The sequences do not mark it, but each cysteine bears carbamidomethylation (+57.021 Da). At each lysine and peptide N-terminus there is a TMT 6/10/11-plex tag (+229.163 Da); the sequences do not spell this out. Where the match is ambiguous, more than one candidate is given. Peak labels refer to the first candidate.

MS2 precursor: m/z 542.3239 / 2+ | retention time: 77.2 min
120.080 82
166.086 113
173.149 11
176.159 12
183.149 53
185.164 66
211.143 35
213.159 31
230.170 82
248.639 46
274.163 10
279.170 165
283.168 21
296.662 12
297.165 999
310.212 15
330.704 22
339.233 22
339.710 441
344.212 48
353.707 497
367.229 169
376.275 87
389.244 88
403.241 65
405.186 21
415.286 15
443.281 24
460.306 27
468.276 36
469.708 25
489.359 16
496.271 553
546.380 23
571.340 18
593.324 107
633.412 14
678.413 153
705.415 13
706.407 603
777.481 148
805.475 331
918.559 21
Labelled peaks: y1 166.086 | y2 279.170 | b1 367.229 | b2 496.271 | b3 593.324 | b4 706.407 | b4²⁺ 353.707 | b5 805.475 | b5²⁺ 403.241 | b6 918.559 | a1 339.233 | a2 468.276 | a4 678.413 | a5 777.481 | int(PL-CO) 183.149 | int(LV-CO) 185.164 | int(PL) 211.143 | int(LV) 213.159 | int(PLV) 310.212 | imm. F 120.080 | tag ion 230.170
Suggested sequence: HEPLVLF
Estimated confidence: firm
Not ruled out: -
Mods: only the fixed ones
Formula: C50[13C]4H83N10[15N]O12
Error: +0.5 ppm
Intensity explained: 63%
Cleavages seen: 6 of 6
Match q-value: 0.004
Observed mass: 1082.633 Da

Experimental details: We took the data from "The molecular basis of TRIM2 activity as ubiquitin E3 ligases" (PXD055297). The study's record names Homo sapiens and Mus musculus. The sample: method: TMT isobaric labelling, high pH reversed-phase fractionation, nanoLC-MS/MS DDA; fraction: fraction 11. The protein sample was treated with trypsin for digestion. The spectra were recorded with HCD fragmentation.